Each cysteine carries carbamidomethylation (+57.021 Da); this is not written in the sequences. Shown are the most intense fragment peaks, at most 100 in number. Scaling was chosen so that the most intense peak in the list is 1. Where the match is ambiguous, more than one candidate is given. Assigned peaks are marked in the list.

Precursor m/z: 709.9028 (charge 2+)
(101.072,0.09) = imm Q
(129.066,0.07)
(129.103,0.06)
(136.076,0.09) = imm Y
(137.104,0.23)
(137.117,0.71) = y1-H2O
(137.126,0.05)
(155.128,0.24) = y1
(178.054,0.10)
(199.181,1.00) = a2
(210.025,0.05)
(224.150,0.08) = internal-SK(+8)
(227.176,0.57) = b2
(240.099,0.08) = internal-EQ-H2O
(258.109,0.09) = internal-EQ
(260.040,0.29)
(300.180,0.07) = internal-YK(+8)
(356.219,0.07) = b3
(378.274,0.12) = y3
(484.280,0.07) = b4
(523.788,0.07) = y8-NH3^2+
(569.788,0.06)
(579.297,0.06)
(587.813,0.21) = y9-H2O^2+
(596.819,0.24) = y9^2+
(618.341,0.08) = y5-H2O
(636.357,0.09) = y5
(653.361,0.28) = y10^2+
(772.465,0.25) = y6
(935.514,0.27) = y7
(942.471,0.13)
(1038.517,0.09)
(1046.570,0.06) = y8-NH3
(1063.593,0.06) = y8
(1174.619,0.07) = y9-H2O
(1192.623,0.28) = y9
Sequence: LLEQYK(+8)EESK(+8)K(+8)
P(correct): 99%
PTMs: a heavy SILAC label on K6, a heavy SILAC label on K10 and a heavy SILAC label on K11
Chemical formula: C44[13C]18H103N9[15N]6O21
Calculated monoisotopic mass: 1417.7879 Da
Explained intensity: 82%
Bond coverage: 8 of 10
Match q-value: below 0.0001
From protein: Heterogeneous nuclear ribonucleoprotein U (HNRNPU, Q00839)
Location: 665-675

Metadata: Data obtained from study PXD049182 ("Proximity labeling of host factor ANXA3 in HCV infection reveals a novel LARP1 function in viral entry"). Sample conditions: organism: Homo sapiens; hepatitis C virus; strain: Huh7.5; material: cell lysate streptavidin pull-down; extract: biotinylated proteins, streptavidin enrichment, in-gel trypsin digest. The peptides result from digestion with trypsin. Precursors were fragmented using HCD; instrument: Q Exactive.